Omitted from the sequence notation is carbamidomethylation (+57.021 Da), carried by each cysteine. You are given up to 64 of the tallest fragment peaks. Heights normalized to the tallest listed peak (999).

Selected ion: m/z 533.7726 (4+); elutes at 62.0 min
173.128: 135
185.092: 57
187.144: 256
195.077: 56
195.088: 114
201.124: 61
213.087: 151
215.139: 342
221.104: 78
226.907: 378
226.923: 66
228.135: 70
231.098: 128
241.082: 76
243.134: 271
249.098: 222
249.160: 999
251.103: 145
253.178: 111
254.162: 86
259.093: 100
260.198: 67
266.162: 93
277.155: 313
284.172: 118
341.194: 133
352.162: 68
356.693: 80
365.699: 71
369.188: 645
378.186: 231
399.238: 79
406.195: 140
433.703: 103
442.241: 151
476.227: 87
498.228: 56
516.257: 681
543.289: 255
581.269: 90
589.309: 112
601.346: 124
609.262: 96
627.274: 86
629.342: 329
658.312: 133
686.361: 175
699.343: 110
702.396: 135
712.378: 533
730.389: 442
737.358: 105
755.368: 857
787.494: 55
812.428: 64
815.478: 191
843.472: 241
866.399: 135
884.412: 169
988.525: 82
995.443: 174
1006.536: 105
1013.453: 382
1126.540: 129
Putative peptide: RPDFLTLYIEEPDTTGHK (confidence 99%)
Elemental formula: C96H146N24O31
Error: +1.3 ppm
Bonds covered: 15 of 17
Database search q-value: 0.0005
Assigned peaks:
int PD-CO: 185.092
int LT-CO: 187.144
int GH: 195.088
int PD: 213.087
int LT: 215.139
int EE-CO: 231.098
int EE-H2O: 241.082
int IE: 243.134
int LY-CO: 249.160
b2: 254.162
int EE: 259.093
y2-H2O: 266.162
int LY: 277.155
y2: 284.172
y3: 341.194
b3-NH3: 352.162
b6-H2O²⁺: 356.693
b6²⁺: 365.699
b3: 369.188
y7²⁺: 378.186
int YIE: 406.195
y8-H2O²⁺: 433.703
y4: 442.241
y9-H2O²⁺: 498.228
b4: 516.257
y5: 543.289
a5: 601.346
int PDTTGH: 609.262
b5: 629.342
y6: 658.312
a6: 702.396
b6-H2O: 712.378
b6: 730.389
y7-H2O: 737.358
y7: 755.368
a7: 815.478
b7: 843.472
y8-H2O: 866.399
y8: 884.412
b8-H2O: 988.525
y9-H2O: 995.443
b8: 1006.536
y9: 1013.453
y10: 1126.540

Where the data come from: Enzymatic digestion was performed using trypsin. Precursors were fragmented using HCD; instrument: Orbitrap Exploris 480.